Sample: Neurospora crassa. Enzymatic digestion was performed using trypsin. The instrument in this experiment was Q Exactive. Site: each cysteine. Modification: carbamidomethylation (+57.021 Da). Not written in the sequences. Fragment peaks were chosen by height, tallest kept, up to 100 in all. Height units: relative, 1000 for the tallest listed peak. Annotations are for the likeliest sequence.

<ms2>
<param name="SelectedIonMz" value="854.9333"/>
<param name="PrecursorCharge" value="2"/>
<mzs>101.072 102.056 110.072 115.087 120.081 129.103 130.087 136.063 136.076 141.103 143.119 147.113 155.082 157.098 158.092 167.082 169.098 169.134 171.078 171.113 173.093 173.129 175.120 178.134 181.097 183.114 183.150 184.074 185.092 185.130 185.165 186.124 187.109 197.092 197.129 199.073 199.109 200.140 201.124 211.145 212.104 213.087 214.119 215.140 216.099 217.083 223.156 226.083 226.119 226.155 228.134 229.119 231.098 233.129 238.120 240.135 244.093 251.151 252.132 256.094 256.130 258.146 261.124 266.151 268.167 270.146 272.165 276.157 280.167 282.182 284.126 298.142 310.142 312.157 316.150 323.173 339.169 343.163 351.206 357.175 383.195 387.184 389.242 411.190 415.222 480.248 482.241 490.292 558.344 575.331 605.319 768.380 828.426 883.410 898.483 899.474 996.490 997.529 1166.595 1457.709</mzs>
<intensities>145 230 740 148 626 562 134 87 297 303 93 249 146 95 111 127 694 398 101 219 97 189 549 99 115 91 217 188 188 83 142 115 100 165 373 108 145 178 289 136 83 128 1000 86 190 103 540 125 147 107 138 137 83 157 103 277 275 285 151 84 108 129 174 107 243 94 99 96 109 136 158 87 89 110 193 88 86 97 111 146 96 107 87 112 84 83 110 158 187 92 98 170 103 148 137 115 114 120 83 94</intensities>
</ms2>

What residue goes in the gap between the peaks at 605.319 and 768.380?
Gap 163.061: tyrosine (Y), residue mass 163.063.

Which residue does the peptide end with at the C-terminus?
Residue: lysine (K).

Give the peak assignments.
147.113 y1 +K, 276.157 y2 +E, 389.242 y3 +L, 490.292 y4 +T, 605.319 y5 +D, 768.380 y6 +Y, 883.410 y7 +D, 996.490 y8 +I, 1166.595 y10 +GL, 214.119 b2 +VN, 129.103 y1-H2O, 130.087 y1-NH3, 258.146 y2-H2O, 197.092 b2-NH3, 186.124 a2, 102.056 immonium E, 136.076 immonium Y

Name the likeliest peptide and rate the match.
{"VNIDTGLIDYDTLEK": "99%"}

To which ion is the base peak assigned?
What appears at m/z 214.119 is b2, namely the first 2 residues (VN), charge 1+.

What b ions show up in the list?
b2.

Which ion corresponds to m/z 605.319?
At m/z 605.319 the ion is y5, which denotes the last 5 residues (DTLEK), charge 1+.